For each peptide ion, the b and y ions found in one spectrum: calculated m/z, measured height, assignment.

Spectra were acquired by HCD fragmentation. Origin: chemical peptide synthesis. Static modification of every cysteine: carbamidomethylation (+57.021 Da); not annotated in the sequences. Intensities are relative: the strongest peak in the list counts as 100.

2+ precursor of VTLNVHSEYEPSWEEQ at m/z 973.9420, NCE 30
147.076	43	y1
201.123	5	b2
276.119	19	y2
405.162	7	y3
527.319	6	b5
591.241	7	y4
664.378	24	b6
751.410	16	b7
775.326	42	y6
836.386	4	b14 2+
880.452	22	b8
1043.516	30	b9
1172.558	100	b10
1356.643	15	b12
1542.722	8	b13
1671.765	7	b14

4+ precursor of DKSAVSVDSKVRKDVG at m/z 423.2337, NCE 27
175.108	2	y2
244.129	3	b2
294.653	3	b6 2+
296.847	4	y8 3+
331.161	3	b3
335.189	2	y9 3+
368.212	6	y10 3+
397.223	14	y11 3+
401.251	4	y7 2+
402.198	41	b4
430.245	2	y12 3+
444.767	31	y8 2+
482.935	1	y14 3+
501.267	14	b5
502.280	100	y9 2+
551.814	37	y10 2+
574.331	3	y5
588.299	10	b6
595.330	84	y11 2+
644.865	5	y12 2+
673.399	5	y6
801.494	1	y7
888.526	2	y8
1003.553	3	y9

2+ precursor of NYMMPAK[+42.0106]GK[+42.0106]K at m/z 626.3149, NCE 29
147.113	1	y1
278.114	38	b2
317.218	4	y2
356.721	13	y6 2+
374.240	13	y3
409.154	55	b3
422.241	4	y7 2+
487.762	3	y8 2+
540.195	1	b4
544.345	9	y4
615.382	4	y5
712.435	100	y6
843.476	34	y7
974.516	29	y8

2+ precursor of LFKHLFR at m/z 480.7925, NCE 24
175.119	9	y1
261.160	15	b2
286.669	17	y4 2+
322.187	12	y2
350.716	64	y5 2+
389.255	6	b3
424.250	53	y6 2+
435.271	23	y3
526.314	4	b4
572.330	100	y4
639.398	4	b5
700.425	57	y5
786.466	5	b6
847.494	9	y6

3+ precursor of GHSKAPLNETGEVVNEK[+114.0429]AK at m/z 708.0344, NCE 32
147.113	12	y1
195.088	61	b2
218.150	12	y2
282.120	16	b3
346.198	7	b7 2+
352.190	3	y5 2+
401.725	5	y6 2+
410.215	7	b4
460.288	28	y3
467.741	16	b9 2+
481.252	27	b5
515.780	3	y8 2+
518.265	15	b10 2+
546.775	13	b11 2+
578.305	4	b6
589.330	21	y4
611.297	32	b12 2+
660.831	10	b13 2+
691.389	11	b7
703.373	79	y5
802.442	100	y6
805.432	9	b8
821.426	8	y14 2+
901.510	56	y7
934.474	10	b9
964.508	9	y17 2+
1030.553	17	y8
1087.574	67	y9
1092.543	5	b11
1188.622	21	y10
1221.586	8	b12
1317.664	6	y11

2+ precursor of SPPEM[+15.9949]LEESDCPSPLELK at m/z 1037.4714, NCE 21
147.113	13	y1
185.092	33	b2
260.197	42	y2
389.239	13	y3
411.187	10	b4
558.223	15	b5
599.376	40	y5
671.307	24	b6
783.461	40	y7
800.349	26	b7
929.392	27	b8
943.492	43	y8
945.429	100	y16 2+
993.955	38	y17 2+
1016.424	22	b9
1058.519	14	y9
1131.451	36	b10
1145.551	45	y10
1274.593	30	y11
1291.482	20	b11
1403.636	25	y12
1475.567	16	b13
1516.720	13	y13
1685.703	8	b15
1814.746	16	b16
1889.851	24	y16
1927.830	8	b17

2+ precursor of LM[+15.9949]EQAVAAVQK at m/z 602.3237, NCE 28
147.113	10	y1
261.127	46	b2
275.171	18	y2
374.240	15	y3
390.169	14	b3
445.277	19	y4
516.314	38	y5
518.228	8	b4
545.782	20	y10 2+
589.265	9	b5
615.382	32	y6
686.420	45	y7
688.333	5	b6
759.371	5	b7
814.478	27	y8
830.408	5	b8
929.476	3	b9
943.521	100	y9
1090.556	5	y10

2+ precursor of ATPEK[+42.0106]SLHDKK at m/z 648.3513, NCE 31
147.113	5	y1
173.092	8	b2
275.208	12	y2
390.235	5	y3
527.294	4	y4
562.309	100	y9 2+
612.833	5	y10 2+
727.410	6	y6
897.515	8	y7
1021.495	4	b9
1026.558	5	y8
1123.611	22	y9

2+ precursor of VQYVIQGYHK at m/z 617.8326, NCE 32
147.113	5	y1
228.134	73	b2
284.172	21	y2
373.203	3	y6 2+
391.198	28	b3
447.235	4	y3
490.266	4	b4
504.257	24	y4
568.298	4	y9 2+
632.315	16	y5
745.399	45	y6
844.468	36	y7
1007.531	100	y8
1135.589	2	y9

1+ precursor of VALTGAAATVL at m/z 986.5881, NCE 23
385.245	5	b4
442.266	5	b5
474.292	5	y5
513.303	27	b6
584.340	65	b7
602.351	8	y7
655.377	100	b8
703.398	10	y8
756.425	77	b9
816.483	8	y9
855.493	70	b10

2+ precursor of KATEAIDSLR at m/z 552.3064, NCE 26
200.139	29	b2
375.235	29	y3
490.262	14	y4
603.346	29	y5
674.383	43	y6
729.378	29	b7
803.426	29	y7
904.473	100	y8
975.511	86	y9

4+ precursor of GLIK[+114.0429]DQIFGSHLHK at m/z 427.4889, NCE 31
147.113	32	y1
171.113	35	b2
263.671	2	b4 2+
267.661	7	y4 2+
275.817	2	y7 3+
284.172	38	y2
284.197	4	b3
311.177	10	y5 2+
339.688	32	y6 2+
397.256	17	y3
413.222	100	y7 2+
437.567	5	b11 3+
469.764	19	y8 2+
475.253	7	y11 3+
512.948	12	y12 3+
515.290	3	b8 2+
526.335	3	b4
534.315	14	y4
591.307	18	y10 2+
621.347	20	y5
655.846	5	b11 2+
678.368	91	y6
712.388	28	b12 2+
769.420	15	b6
825.437	63	y7
938.521	8	y8